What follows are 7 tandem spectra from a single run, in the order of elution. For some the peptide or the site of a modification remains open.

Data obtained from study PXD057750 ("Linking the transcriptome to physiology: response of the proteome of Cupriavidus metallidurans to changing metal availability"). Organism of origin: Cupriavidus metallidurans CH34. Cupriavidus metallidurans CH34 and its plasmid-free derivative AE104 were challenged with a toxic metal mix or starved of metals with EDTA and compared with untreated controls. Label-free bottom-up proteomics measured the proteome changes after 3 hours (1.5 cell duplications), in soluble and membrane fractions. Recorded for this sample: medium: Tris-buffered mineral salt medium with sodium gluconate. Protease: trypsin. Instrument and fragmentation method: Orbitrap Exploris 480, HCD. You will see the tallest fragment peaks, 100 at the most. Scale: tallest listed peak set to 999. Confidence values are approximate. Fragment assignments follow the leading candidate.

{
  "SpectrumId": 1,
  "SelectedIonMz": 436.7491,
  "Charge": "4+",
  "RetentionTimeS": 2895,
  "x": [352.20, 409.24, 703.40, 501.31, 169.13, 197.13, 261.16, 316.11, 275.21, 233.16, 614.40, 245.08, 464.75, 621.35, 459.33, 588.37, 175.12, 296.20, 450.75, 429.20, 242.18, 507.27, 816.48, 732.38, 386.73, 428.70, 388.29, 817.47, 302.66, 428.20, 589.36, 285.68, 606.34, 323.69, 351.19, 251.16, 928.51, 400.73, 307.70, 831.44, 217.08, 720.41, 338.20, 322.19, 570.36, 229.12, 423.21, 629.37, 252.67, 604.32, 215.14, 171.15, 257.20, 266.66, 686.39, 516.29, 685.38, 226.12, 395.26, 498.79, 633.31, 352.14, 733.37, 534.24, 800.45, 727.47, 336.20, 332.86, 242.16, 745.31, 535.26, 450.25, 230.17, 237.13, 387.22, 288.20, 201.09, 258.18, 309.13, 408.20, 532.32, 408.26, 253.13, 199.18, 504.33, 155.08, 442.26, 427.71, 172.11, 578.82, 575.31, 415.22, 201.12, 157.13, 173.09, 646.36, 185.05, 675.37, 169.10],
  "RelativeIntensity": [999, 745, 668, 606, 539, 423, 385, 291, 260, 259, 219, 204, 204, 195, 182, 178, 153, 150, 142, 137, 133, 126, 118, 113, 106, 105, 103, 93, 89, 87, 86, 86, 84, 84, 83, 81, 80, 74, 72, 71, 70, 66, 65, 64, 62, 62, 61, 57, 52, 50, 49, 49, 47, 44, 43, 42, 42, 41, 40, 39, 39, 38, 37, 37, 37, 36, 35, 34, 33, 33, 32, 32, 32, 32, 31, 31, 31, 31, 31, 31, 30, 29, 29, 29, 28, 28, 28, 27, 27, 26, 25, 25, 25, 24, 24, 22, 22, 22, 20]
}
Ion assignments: {"155.08": "GP internal", "169.13": "a2", "173.09": "EA-CO internal", "197.13": "b2", "201.09": "EA internal", "201.12": "ID-CO internal", "217.08": "DE-CO internal", "226.12": "PQ internal", "229.12": "ID internal", "230.17": "y4++", "237.13": "VH internal", "242.18": "LK internal", "245.08": "DE internal", "257.20": "y2-H2O", "258.18": "y2-NH3", "266.66": "b5++", "275.21": "y2", "285.68": "y5-H2O++", "296.20": "b3", "309.13": "HGGG internal", "316.11": "DEA internal", "323.69": "b7++", "336.20": "VVH internal", "352.20": "b8++", "388.29": "y3", "395.26": "b4", "400.73": "b9++", "429.20": "IDEA internal", "442.26": "EALK internal", "459.33": "y4", "464.75": "b10++", "532.32": "b5", "570.36": "y5-H2O", "588.37": "y5", "646.36": "b7", "675.37": "y13++", "685.38": "b8-H2O", "703.40": "b8", "800.45": "b9", "816.48": "y7", "928.51": "b10"}
Candidate sequences: {"PVVVHGGGPQIDEALKK": "very strong"}
Monoisotopic mass: 1742.9679 Da; Protein: Acetylglutamate kinase (argB, Q1LS50); Location: 76-92; Precursor neutral mass: 1742.967 Da; Residues whose order the peaks leave open: P1-V2, I11-D12

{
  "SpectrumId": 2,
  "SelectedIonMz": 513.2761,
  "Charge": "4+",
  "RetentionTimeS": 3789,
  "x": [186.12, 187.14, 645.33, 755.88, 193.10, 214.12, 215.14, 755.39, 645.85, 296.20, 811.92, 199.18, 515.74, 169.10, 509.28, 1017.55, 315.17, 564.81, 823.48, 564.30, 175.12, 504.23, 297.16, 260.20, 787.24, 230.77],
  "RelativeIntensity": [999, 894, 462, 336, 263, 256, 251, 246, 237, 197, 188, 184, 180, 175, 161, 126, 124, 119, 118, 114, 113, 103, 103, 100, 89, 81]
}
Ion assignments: {"186.12": "a2", "187.14": "TI-CO internal", "214.12": "b2", "215.14": "TI internal", "260.20": "y2", "297.16": "b3-H2O", "315.17": "b3", "509.28": "y9++", "564.81": "y10-NH3++", "645.33": "y12++", "755.39": "y14++", "811.92": "y15++", "823.48": "y7", "1017.55": "y9"}
Candidate sequences: {"NVTIIGYGSQGHAH(cam)ALNLK": "very weak"}
Precursor neutral mass: 2049.075 Da

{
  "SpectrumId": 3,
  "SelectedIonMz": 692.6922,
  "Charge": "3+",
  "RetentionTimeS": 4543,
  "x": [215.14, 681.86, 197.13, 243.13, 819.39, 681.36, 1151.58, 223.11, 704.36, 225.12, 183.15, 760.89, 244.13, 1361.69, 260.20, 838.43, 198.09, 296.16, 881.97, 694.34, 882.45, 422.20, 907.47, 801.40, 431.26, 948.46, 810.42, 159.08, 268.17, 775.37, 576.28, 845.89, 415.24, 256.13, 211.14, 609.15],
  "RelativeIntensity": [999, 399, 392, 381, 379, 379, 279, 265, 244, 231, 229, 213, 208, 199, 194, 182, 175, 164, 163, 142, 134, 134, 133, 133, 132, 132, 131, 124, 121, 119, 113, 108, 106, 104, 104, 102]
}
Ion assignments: {"159.08": "AS internal", "215.14": "a2", "225.12": "b2-H2O", "243.13": "b2", "256.13": "SAP internal", "260.20": "y2", "268.17": "PIG internal", "296.16": "b3-H2O", "415.24": "PIGF internal", "431.26": "y4", "576.28": "y11++", "681.36": "y13++", "681.86": "y13++ isotope", "704.36": "y7", "801.40": "y16-NH3++", "819.39": "y8", "838.43": "y17++", "881.97": "y18++", "907.47": "b10-H2O", "1151.58": "y11", "1361.69": "y13"}
Candidate sequences: {"ELASGVSAPIGFKN(deam)GTDGNIK": "strong"}
Monoisotopic mass: 2075.0535 Da; Protein: Phospho-2-dehydro-3-deoxyheptonate aldolase (aroG, Q1LMR4); Location: 195-215; Precursor neutral mass: 2075.055 Da; Residues whose order the peaks leave open: E1-L2, G5-A8, P9-I10, G11-K13, G15-D17, G18-N19, I20-K21

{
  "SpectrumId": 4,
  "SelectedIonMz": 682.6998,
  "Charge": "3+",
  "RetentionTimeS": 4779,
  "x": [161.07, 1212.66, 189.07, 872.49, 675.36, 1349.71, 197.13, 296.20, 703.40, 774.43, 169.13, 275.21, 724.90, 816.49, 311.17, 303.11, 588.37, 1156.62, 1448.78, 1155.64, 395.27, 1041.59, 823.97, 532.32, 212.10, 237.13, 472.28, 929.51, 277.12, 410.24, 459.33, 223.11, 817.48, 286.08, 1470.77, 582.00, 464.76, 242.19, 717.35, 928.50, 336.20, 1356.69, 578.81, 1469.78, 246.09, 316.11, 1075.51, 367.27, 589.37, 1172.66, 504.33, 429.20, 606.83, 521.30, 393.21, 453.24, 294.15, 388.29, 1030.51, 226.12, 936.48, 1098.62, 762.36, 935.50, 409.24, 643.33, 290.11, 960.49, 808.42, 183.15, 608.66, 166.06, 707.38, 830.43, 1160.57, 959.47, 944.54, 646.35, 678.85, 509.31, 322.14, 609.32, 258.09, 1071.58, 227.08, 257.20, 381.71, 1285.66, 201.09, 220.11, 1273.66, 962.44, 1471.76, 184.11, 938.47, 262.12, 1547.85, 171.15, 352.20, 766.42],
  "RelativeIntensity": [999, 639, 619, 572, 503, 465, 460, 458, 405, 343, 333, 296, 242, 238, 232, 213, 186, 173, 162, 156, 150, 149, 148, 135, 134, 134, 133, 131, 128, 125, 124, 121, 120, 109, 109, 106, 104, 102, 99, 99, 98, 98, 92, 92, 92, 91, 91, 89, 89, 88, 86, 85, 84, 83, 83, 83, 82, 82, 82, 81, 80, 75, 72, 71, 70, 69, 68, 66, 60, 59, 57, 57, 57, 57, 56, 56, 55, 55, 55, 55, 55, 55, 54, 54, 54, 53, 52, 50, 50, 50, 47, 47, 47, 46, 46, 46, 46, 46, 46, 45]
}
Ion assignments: {"161.07": "a2", "169.13": "PV-CO internal", "184.11": "NP-CO internal", "189.07": "b2", "197.13": "PV internal", "201.09": "EA internal", "212.10": "NP internal", "226.12": "PQ internal", "237.13": "VH internal", "242.19": "LK internal", "246.09": "MN internal", "257.20": "y2-H2O", "275.21": "y2", "286.08": "b3-NH3", "296.20": "PVV internal", "303.11": "b3", "311.17": "NPV internal", "316.11": "DEA internal", "336.20": "VVH internal", "352.20": "y6++", "388.29": "y3", "395.27": "PVVV internal", "410.24": "NPVV internal", "429.20": "IDEA internal", "459.33": "y4", "521.30": "y9++", "532.32": "PVVVH internal", "582.00": "y17+++", "588.37": "y5", "606.83": "y12++", "675.36": "y13++", "703.40": "y6", "724.90": "y14++", "774.43": "y15++", "816.49": "y7", "823.97": "y16++", "872.49": "y17++", "929.51": "y18++", "944.54": "y8", "1041.59": "y9", "1098.62": "y10", "1155.64": "y11", "1212.66": "y12", "1349.71": "y13", "1448.78": "y14", "1547.85": "y15"}
Candidate sequences: {"GMNPVVVHGGGPQIDEALKK": "very strong"}
Monoisotopic mass: 2045.0728 Da; Protein: Acetylglutamate kinase (argB, Q1LS50); Location: 73-92; Precursor neutral mass: 2045.078 Da; Residues whose order the peaks leave open: G1-M2

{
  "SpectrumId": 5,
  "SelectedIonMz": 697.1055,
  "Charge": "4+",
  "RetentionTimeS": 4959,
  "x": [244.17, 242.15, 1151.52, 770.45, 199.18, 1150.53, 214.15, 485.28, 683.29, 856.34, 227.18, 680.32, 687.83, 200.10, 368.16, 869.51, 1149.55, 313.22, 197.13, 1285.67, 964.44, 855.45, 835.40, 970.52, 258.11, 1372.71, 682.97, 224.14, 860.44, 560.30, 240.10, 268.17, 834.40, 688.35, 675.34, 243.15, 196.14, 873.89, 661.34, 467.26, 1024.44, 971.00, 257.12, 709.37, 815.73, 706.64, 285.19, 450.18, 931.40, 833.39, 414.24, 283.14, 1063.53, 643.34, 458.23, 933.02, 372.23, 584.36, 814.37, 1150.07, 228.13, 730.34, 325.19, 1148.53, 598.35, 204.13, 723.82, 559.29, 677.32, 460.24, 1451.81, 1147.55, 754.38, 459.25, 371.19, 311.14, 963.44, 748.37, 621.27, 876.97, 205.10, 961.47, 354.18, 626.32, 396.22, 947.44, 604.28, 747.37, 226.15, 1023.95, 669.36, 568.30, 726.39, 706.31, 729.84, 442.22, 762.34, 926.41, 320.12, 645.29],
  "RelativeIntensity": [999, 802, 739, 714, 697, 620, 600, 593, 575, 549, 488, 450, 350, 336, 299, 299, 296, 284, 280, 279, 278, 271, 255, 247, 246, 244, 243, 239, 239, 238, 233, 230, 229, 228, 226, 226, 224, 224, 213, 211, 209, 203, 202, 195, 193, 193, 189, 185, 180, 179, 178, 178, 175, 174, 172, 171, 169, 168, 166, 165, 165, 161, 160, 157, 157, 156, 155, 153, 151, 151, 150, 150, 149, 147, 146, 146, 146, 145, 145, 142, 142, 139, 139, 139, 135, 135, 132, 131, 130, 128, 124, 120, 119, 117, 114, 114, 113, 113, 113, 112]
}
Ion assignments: {"204.13": "y2", "214.15": "a3", "224.14": "b3-H2O", "242.15": "b3", "320.12": "FGD internal", "325.19": "y9+++", "372.23": "y4", "414.24": "IK(cam)D internal", "458.23": "y14+++", "459.25": "y5", "559.29": "y11++", "560.30": "y6", "643.34": "y13++", "675.34": "y7", "709.37": "y21+++", "747.37": "b8", "815.73": "y24+++", "860.44": "y8", "961.47": "y19-H2O++", "1063.53": "y21++", "1149.55": "y23++", "1285.67": "y13", "1372.71": "y14"}
Candidate sequences: {"ALGVFGDSVTTDHISPAGSIK(cam)DTSPAGK": "moderate"}
Precursor neutral mass: 2784.393 Da

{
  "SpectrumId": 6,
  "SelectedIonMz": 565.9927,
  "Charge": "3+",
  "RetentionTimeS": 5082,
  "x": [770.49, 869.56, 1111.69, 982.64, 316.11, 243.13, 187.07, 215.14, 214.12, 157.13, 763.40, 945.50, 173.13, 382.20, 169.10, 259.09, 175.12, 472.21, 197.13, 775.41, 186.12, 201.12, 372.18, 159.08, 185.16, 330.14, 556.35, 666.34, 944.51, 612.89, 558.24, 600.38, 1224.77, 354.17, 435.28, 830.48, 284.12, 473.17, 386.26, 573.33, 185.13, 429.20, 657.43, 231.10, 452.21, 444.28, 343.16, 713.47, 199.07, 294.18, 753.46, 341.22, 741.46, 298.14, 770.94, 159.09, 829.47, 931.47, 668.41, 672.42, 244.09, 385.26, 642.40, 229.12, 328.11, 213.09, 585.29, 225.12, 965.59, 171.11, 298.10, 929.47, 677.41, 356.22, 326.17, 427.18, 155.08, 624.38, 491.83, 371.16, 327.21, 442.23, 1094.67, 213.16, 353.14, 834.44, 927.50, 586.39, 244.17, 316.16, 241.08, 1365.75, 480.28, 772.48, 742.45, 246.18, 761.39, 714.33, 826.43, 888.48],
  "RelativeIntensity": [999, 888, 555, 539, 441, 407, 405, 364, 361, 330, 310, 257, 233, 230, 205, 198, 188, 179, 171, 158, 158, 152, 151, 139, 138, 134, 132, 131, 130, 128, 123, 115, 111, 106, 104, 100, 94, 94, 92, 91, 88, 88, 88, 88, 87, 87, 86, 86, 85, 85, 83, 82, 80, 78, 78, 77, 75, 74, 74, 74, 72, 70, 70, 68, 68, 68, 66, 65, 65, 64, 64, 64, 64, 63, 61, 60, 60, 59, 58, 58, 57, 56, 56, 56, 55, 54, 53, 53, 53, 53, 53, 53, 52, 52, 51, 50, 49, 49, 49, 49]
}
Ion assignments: {"186.12": "a2", "214.12": "b2", "246.18": "y2", "298.10": "GEE-H2O internal", "316.11": "GEE internal", "343.16": "b3", "354.17": "EEI-H2O internal", "356.22": "IEI internal", "372.18": "EEI internal", "429.20": "GEEI internal", "435.28": "y8++", "444.28": "y4", "472.21": "b4", "491.83": "y9++", "556.35": "y10++", "585.29": "b5", "600.38": "y5", "612.89": "y11++", "668.41": "y12-H2O++", "677.41": "y12++", "713.47": "y6", "714.33": "b6", "753.46": "y7-NH3", "770.49": "y7", "869.56": "y8", "982.64": "y9", "1094.67": "y10-NH3", "1111.69": "y10", "1224.77": "y11"}
Candidate sequences: {"(cam)-VGEEIEIVGIRPTVK": "weak"}
Precursor neutral mass: 1694.956 Da

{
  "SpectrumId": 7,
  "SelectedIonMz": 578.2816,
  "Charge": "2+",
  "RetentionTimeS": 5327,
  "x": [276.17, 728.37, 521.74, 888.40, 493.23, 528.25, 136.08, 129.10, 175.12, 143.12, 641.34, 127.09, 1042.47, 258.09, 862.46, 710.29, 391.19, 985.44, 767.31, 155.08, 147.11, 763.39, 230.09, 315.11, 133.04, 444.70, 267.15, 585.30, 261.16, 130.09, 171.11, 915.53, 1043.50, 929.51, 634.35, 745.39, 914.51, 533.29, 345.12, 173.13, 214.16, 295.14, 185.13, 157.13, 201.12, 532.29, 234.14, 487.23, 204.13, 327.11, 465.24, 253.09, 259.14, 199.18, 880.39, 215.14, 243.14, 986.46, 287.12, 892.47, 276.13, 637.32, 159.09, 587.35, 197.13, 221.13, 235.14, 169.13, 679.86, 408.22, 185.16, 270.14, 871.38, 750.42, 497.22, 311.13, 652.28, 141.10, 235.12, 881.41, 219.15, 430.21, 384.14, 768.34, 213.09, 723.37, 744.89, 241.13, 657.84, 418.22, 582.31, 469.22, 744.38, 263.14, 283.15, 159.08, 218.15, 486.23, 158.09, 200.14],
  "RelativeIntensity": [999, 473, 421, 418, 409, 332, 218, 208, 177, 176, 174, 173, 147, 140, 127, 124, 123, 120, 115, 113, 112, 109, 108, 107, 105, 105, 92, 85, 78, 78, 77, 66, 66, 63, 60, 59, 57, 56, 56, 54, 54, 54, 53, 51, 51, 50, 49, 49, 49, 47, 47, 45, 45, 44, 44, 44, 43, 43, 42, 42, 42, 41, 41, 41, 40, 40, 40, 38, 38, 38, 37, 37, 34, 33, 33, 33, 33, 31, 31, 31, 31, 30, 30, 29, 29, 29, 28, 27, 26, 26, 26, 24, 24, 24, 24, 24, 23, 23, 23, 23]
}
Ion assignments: {"127.09": "GP-CO internal", "133.04": "immonium C(cam)", "143.12": "a2", "155.08": "GP internal", "158.09": "y1-NH3", "171.11": "b2", "173.13": "SI-CO internal", "175.12": "y1", "201.12": "SI internal", "230.09": "PC(cam)-CO internal", "253.09": "HD internal", "258.09": "PC(cam) internal", "259.14": "y2-NH3", "276.17": "y2", "315.11": "GPC(cam) internal", "327.11": "PC(cam)S-H2O internal", "345.12": "PC(cam)S internal", "391.19": "y3", "444.70": "y7++", "493.23": "y8++", "497.22": "b5-H2O", "521.74": "y9++", "528.25": "y4", "641.34": "y5", "728.37": "y6", "871.38": "y7-NH3", "880.39": "b8", "888.40": "y7", "985.44": "y8", "1042.47": "y9"}
Candidate sequences: {"IGPC(cam)SIHDTR": "very strong"}
Monoisotopic mass: 1154.5502 Da; Protein: Phospho-2-dehydro-3-deoxyheptonate aldolase (aroG, Q1LPQ1); Location: 58-67; Precursor neutral mass: 1154.549 Da; Residues whose order the peaks leave open: none